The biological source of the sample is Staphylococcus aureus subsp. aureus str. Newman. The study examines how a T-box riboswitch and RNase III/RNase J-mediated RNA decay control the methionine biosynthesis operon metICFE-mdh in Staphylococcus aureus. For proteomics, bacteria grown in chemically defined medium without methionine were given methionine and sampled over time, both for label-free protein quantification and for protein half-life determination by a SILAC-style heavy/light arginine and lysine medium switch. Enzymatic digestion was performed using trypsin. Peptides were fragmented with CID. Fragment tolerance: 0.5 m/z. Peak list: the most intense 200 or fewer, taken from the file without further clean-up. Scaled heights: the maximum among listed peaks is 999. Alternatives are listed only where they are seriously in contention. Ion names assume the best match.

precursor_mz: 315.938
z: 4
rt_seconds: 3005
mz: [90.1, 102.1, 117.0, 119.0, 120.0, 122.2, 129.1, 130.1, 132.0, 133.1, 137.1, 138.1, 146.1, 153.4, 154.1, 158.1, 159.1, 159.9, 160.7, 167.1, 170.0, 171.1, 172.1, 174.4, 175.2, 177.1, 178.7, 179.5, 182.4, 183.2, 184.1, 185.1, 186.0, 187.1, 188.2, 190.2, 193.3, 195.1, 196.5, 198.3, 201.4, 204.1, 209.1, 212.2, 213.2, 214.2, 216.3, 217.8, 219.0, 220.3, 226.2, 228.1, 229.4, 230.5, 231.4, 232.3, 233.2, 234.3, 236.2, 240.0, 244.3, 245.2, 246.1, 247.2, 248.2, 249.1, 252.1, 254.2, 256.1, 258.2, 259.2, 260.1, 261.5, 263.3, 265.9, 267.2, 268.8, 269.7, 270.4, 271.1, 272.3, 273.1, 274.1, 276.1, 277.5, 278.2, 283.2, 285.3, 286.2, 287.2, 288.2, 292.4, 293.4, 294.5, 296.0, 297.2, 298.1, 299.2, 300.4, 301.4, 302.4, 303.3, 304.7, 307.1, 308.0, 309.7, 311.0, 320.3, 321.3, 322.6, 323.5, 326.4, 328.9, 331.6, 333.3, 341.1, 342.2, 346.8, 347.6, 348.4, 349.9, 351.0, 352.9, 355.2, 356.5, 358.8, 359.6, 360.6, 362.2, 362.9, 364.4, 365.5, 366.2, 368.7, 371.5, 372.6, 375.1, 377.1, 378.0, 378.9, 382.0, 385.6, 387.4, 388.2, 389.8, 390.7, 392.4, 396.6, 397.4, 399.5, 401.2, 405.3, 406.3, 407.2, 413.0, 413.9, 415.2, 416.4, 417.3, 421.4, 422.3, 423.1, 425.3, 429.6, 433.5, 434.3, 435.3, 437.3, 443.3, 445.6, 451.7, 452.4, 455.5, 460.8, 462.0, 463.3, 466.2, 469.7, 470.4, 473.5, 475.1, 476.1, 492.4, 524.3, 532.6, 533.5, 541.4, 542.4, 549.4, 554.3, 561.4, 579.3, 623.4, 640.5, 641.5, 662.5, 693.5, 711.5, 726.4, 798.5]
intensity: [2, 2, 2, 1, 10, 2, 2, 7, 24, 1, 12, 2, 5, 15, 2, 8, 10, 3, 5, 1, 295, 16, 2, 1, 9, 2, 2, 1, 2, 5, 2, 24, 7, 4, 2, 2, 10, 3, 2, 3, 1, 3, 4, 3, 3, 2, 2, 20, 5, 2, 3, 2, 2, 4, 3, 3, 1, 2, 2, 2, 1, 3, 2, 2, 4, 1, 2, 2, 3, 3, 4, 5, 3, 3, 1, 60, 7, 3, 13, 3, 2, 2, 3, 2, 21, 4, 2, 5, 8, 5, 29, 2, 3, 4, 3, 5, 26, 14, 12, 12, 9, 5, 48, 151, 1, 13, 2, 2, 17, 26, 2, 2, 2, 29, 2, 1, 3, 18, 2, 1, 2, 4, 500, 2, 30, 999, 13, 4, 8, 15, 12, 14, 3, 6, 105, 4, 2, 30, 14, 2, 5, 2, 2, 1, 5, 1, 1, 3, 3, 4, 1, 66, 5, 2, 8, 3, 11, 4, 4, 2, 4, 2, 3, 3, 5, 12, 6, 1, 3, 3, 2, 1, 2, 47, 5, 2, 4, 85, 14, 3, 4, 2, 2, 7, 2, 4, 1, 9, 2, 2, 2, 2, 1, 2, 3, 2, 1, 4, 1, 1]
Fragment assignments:
y8 3+	358.8
y7 2+	469.7
y4 2+	267.2
y7-H2O 2+	460.8
y5 2+	331.6
y5-H2O 2+	322.6
y1	185.1
Best hit: WK[Label:13C(6)15N(2)]EFEVIK[Label:13C(6)15N(2)]R[Label:13C(6)15N(4)] [high]
Theoretical neutral mass: 1259.7237 Da
From protein: DUF2188 domain-containing protein (NWMN_2406, A0A0H3KIU5)
Location: 36-44
Neutral mass: 1259.723 Da
Stretches of unproven order: E3-F4, V6-K8